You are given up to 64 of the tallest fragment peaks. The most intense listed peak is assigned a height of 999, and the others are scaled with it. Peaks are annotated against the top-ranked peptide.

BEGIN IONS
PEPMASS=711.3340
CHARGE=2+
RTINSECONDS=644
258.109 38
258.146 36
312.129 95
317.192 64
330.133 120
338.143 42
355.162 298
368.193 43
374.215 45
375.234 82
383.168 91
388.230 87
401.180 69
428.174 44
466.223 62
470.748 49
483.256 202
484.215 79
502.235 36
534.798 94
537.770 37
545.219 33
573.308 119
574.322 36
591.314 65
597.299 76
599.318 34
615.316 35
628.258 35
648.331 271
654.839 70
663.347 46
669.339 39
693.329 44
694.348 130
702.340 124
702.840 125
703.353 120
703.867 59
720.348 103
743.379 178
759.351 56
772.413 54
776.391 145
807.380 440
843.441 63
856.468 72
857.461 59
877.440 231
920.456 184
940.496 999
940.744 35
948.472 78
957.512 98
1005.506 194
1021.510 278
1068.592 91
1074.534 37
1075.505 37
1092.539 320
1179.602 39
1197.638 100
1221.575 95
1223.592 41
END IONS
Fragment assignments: 330.133 -> b3; 375.234 -> y3; 466.223 -> y9-NH3++; 537.770 -> y11-H2O++; 545.219 -> b6; 573.308 -> y5-H2O; 591.314 -> y5; 628.258 -> b7-H2O; 648.331 -> y6; 759.351 -> y7-NH3; 776.391 -> y7; 877.440 -> y8; 948.472 -> y9; 1005.506 -> y10; 1074.534 -> y11-H2O; 1075.505 -> y11-NH3; 1092.539 -> y11; 1221.575 -> y12
Top candidate: AEESGATQGTDSLR
Confidence: good
Mods: none | Calculated mass: 1420.6430 Da | Share of listed intensity explained: 28% | Backbone bonds with an ion: 9 of 13 | Organism: Myxococcus xanthus | Peptide ends: one end was not made by the enzyme

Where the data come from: The material is from Myxococcus xanthus DK 1622. Recorded for this sample: strain: DK1622 background; material: cells. The protein sample was treated with trypsin for digestion. Acquisition details: instrument Orbitrap Exploris 480, fragmentation HCD.